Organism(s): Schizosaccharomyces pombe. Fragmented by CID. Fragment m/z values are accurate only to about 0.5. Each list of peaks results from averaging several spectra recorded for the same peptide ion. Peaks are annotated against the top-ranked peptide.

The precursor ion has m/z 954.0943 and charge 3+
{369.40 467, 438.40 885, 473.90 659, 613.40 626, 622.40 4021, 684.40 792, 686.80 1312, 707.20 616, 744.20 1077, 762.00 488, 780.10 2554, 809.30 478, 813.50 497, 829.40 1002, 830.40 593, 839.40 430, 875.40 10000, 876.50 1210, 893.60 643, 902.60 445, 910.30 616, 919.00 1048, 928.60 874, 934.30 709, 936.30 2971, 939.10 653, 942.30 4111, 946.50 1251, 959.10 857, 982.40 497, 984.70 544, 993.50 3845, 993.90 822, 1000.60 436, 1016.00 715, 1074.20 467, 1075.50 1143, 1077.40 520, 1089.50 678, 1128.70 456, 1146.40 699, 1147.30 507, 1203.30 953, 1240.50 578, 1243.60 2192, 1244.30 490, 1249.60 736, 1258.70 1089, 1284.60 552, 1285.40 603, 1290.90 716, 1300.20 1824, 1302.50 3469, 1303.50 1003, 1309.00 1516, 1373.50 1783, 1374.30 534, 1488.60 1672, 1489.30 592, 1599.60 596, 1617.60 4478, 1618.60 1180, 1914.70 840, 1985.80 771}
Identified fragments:
707.20: y_7
875.40: y_9 +PA
438.40: y_9(2+)
946.50: y_10 +A
473.90: y_10(2+)
1075.50: y_11 +E
1243.60: y_13 +PA
622.40: y_13(2+)
686.80: y_14(2+) +E
744.20: y_15(2+) +D
780.10: y_16(2+) +A
829.40: y_17(2+) +V
1016.00: y_20(2+) +EDE
1089.50: y_21(2+) +F
1203.30: b_9
1302.50: b_10 +V
1373.50: b_11 +A
1488.60: b_12 +D
1617.60: b_13 +E
809.30: b_13(2+)
1914.70: b_16 +PAE
1985.80: b_17 +A
993.50: b_17(2+)
1077.40: b_19(2+) +PA
1258.70: b_23(2+)
1309.00: b_24(2+) +T
613.40: y_13-H2O(2+)
942.30: b_7-NH3
1284.60: b_10-H2O
1285.40: b_10-NH3
1599.60: b_13-H2O
1249.60: b_23-H2O(2+)
1300.20: b_24-H2O(2+)
876.50: y_9+i
1303.50: b_10+i
1374.30: b_11+i
1618.60: b_13+i
Putative peptide: EIYYNFEDEVADEPAEAPASTSSTPK - firm, 99%
Matched intensity: 77%
Bonds covered: 13 of 25
Order not fixed by the main ion series: E1-N5, E7-E9, P14-A15, P18-A19, S20-S23, P25-K26